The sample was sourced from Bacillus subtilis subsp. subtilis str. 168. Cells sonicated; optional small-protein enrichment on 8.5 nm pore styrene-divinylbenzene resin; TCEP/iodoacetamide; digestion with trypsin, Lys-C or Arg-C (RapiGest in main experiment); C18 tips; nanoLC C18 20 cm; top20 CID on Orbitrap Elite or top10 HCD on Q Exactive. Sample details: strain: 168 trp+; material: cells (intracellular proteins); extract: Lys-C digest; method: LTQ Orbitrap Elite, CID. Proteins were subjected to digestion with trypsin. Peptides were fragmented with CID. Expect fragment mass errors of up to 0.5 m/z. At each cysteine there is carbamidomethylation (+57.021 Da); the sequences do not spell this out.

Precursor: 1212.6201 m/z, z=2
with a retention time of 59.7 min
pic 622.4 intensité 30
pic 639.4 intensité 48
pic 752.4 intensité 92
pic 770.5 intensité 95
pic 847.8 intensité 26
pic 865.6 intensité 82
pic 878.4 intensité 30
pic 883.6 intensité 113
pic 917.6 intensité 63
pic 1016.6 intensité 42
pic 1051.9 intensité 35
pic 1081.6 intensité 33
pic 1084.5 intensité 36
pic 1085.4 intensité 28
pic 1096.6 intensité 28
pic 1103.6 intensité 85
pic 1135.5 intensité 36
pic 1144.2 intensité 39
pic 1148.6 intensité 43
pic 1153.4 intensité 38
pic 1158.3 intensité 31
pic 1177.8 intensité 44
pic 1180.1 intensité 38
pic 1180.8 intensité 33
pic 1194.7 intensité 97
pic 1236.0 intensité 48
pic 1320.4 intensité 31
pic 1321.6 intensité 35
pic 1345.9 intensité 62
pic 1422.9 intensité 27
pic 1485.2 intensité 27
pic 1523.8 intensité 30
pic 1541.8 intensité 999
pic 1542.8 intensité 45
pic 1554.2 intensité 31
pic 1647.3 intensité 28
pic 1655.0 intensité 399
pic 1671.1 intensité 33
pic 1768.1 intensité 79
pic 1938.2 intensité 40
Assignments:
- y7, 917.6
- y8, 1016.6
- y9, 1103.6
- y11, 1345.9
- y13, 1541.8
- y14, 1655.0
- y15, 1768.1
- y17, 1938.2
- b8, 770.5
- b9, 883.6
- b16, 1671.1
- y13-18, 1523.8
- b7-18, 639.4
- b8-18, 752.4
- b9-18, 865.6
- a12, 1180.8
- y13 M+1, 1542.8
Suggested sequence: TADQAGLIIPVEISVYEDRSFT 90%
Mods: none | Chemical formula: C108H170N26O37 | Calculated monoisotopic mass: 2423.2220 Da | Error: +1.5 ppm | Intensity explained: 74% | Backbone bonds with an ion: 9 of 21 | Measured neutral mass: 2423.226 Da | Termini: one end was not made by the enzyme